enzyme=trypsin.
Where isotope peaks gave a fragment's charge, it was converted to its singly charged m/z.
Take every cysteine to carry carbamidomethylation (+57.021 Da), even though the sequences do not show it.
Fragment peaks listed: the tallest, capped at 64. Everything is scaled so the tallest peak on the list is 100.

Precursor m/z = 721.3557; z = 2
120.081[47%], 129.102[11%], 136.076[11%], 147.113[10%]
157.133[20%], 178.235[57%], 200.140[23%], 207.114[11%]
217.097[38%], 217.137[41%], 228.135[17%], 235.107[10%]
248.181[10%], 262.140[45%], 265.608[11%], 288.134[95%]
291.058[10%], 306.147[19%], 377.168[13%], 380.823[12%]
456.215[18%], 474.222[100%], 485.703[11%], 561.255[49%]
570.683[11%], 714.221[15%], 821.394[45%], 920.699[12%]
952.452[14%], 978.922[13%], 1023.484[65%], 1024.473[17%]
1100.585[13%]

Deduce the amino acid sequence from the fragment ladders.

The precursor at m/z 721.3557, charge 2+, has a neutral mass of 1440.697 Da.

y ions in order from the C-terminus, measured from water plus a proton (19.018):
y1 147.113: +128.095 = K
y2 262.140: +115.027 = D
y3 377.168: +115.028 = perhaps D
y4 474.222: +97.054 = P
y5 561.255: +87.033 = S
y7 821.394: +260.139 = tentatively F + L/I, or L/I + M(+15.99), order unknown
y8 952.452: +131.058 = M
y9 1023.484: +71.032 = A
Remaining mass between the last y ion and MH+: 418.22 = residues not identified by this step

Here is the b series, read from the N-terminus and starting from a proton (1.007):
b2 235.107: +234.100 = tentatively A + Y, or F + S, or H + P, order unknown
b3 306.147: +71.040 = A

b 306.147 plus y 1023.484 differs from the neutral mass plus two protons by 113.08 = L/I

Reading, N- to C-terminus: [gap 234.100]ALAM[gap 260.139]SP[gap 115.028]DK (unresolved stretches are given as masses). Leu and Ile weigh the same, so both are written L.

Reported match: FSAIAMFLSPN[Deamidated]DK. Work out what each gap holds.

234.100 = FS (calculated 234.100)
260.139 = FL (calculated 260.152)
115.028 = N[Deamidated] (calculated 115.027)
Its calculated mass is 1440.696 Da, and the precursor gives 1440.697.

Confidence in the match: firm
Peak labels: 120.081 imm F, 129.102 y1-H2O, 147.113 y1, 207.114 a2, 217.097 b2-H2O, 235.107 b2, 262.140 y2, 288.134 b3-H2O, 306.147 b3, 377.168 y3, 456.215 y4-H2O, 474.222 y4, 561.255 y5, 821.394 y7, 952.452 y8, 1023.484 y9